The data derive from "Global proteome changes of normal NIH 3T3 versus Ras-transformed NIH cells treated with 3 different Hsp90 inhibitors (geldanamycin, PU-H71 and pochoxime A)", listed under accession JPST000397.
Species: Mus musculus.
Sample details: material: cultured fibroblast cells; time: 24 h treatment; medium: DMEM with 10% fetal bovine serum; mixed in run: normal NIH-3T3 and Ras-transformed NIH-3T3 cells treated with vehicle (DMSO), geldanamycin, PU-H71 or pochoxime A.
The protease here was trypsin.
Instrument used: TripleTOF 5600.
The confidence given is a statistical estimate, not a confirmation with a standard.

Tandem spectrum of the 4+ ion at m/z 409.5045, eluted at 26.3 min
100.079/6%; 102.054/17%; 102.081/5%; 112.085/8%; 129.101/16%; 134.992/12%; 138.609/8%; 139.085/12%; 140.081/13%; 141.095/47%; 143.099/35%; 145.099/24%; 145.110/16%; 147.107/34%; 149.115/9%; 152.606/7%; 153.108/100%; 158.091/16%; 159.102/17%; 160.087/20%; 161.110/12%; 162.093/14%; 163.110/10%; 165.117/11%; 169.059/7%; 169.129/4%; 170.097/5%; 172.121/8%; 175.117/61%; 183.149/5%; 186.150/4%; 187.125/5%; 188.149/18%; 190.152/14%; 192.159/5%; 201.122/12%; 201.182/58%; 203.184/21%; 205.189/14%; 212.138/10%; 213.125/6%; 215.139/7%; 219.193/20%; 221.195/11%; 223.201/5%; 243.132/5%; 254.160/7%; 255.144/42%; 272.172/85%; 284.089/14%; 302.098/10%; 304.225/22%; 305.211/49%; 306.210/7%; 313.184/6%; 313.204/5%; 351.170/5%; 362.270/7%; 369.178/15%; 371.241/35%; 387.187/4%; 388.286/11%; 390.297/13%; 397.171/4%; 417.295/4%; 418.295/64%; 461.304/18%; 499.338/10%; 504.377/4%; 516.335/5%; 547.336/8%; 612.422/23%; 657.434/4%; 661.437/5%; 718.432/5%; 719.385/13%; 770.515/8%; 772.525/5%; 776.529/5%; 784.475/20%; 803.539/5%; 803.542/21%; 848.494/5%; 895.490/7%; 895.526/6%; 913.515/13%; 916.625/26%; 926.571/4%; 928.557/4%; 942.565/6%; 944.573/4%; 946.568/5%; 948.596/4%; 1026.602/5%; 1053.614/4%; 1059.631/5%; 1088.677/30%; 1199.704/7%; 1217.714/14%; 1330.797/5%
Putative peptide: [iTRAQ8plex]-LEGDIK[iTRAQ8plex]VPR
Certainty: secure
Formula: C59[13C]14H127N19[15N]2O20
Precursor mass error: -5.4 ppm
Intensity explained: 37%
Cleavages seen: 8 of 8
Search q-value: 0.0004
Species: Mus musculus
Residues the ladder does not order: none
Fragment ions: immonium E 102.054, immonium R-NH3 112.085, y1-NH3 158.091, y1 175.117, y2-H2O 254.160, y2-NH3 255.144, y2 272.172, int(EGD-H2O) 284.089, int(EGD) 302.098, whole tag 305.211, y5+++ 306.210, y3 371.241, a1 390.297, b1 418.295, y6++ 516.335, b2 547.336, b4 719.385, y4 803.542, y5 916.625, y7 1088.677, y8-H2O 1199.704, y8 1217.714